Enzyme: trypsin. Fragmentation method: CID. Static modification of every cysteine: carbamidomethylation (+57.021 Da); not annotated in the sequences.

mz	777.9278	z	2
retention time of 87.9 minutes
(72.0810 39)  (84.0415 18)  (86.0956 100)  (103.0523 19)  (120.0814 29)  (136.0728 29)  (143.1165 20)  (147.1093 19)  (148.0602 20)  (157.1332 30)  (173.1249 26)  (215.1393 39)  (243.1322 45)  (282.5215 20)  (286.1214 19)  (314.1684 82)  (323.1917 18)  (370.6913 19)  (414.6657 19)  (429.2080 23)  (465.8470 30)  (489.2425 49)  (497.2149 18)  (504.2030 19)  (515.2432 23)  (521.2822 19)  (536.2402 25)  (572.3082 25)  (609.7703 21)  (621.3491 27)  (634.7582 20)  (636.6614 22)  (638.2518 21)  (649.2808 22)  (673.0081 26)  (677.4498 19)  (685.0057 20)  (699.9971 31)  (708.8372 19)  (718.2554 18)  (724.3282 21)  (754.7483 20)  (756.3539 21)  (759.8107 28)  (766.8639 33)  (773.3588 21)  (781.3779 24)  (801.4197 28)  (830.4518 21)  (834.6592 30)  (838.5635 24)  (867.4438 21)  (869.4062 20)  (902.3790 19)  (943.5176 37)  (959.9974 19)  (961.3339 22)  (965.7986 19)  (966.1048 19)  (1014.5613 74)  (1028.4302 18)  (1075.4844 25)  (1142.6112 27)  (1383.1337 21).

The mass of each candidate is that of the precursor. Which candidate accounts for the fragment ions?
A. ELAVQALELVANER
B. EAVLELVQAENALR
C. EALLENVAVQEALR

ELAVQALELVANER (A).

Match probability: 98%
Fragment assignments: immonium L/I at 86.10; b3 at 314.17; y9 at 1014.56; y4 at 489.24; b2 at 243.13; a2 at 215.14; immonium V at 72.08; y8 at 943.52; y10 at 1142.61; y11^2 at 621.35; y7 at 830.45